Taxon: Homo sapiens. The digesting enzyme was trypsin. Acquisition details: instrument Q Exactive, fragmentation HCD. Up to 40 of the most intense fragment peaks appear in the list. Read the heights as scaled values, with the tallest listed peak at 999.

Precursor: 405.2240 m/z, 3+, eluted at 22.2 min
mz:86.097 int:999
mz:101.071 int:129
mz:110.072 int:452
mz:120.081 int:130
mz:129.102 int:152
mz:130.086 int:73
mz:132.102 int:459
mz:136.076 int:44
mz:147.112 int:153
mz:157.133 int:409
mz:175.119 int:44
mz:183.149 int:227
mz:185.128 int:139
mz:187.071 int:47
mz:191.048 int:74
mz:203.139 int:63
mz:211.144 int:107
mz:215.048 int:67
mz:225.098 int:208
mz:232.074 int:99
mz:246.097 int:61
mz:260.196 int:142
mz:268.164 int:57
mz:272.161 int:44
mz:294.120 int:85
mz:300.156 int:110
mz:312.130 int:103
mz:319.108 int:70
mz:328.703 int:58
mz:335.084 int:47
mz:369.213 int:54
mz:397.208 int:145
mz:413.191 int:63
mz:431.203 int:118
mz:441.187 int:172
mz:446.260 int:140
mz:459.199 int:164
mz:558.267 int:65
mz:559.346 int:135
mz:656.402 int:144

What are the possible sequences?
HSSFVPLGELK (99%)

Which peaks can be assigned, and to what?
86.10 imm. L/I | 110.07 imm. H | 120.08 imm. F | 129.10 y1-H2O | 130.09 y1-NH3 | 147.11 y1 | 183.15 internal PL-CO | 187.07 internal GE | 211.14 internal PL | 225.10 b2 | 260.20 y2 | 268.16 internal PLG | 294.12 b3-H2O | 300.16 internal LGE | 312.13 b3 | 328.70 y6++ | 397.21 internal PLGE | 431.20 a4 | 441.19 b4-H2O | 446.26 y4 | 459.20 b4 | 558.27 b5 | 559.35 y5 | 656.40 y6

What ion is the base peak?
m/z 86.097 corresponds to imm. L/I, i.e. the immonium ion of leucine or isoleucine.

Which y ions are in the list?
y1, y2, y4, y5 and y6.